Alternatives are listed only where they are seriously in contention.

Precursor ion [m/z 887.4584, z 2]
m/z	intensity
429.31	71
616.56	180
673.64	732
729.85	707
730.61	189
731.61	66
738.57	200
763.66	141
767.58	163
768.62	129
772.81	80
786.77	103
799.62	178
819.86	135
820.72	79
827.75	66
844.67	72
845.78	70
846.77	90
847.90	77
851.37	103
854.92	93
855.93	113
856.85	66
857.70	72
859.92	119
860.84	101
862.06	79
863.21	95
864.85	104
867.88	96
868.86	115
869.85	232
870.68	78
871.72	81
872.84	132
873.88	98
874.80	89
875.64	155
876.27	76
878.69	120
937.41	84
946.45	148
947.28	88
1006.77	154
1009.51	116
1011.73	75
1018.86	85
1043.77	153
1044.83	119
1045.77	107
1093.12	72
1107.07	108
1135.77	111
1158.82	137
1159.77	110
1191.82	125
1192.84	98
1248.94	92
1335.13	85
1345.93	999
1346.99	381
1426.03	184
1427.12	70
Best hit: TTILPLEQDM[+15.9949]PGIMAK (firm, 99%)
Mods: oxidation on M10; Formula: C77H132N18O25S2; Calculated monoisotopic mass: 1772.9052 Da; Matched intensity: 44%; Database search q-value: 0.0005; Protein: Aminotransferase class I/classII large domain-containing protein (SELMODRAFT_145611, D8RBH6); Residues: 445-460; Organism: Selaginella moellendorffii; Precursor neutral mass: 1772.902 Da; Stretches of unproven order: Q8-D9, P11-I13, M14-K16
Interpreted peaks: y12+ at 1345.93; y12++ at 673.64; y13++ at 729.85; y12+ M+1 at 1346.99; b13+ at 1426.03; y6+ at 616.56; y9+ at 1006.77; y7+ at 763.66; b10+ at 1158.82; y10+ at 1135.77; b10+ M+1 at 1159.77; y14++ at 786.77; y11+ at 1248.94; b9+ at 1011.73; b13+ M+1 at 1427.12

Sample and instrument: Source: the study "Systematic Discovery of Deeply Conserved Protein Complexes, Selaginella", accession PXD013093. Taxonomy: Selaginella moellendorffii. Conditions of this sample: run type: fraction series; material: green tissue; extract: native protein extract, size exclusion chromatography; fraction: SEC fraction 23. Digestion was done with trypsin. Tandem mass spectra were obtained on Orbitrap Fusion Lumos. The fragment scans are low resolution (about ±0.5 m/z).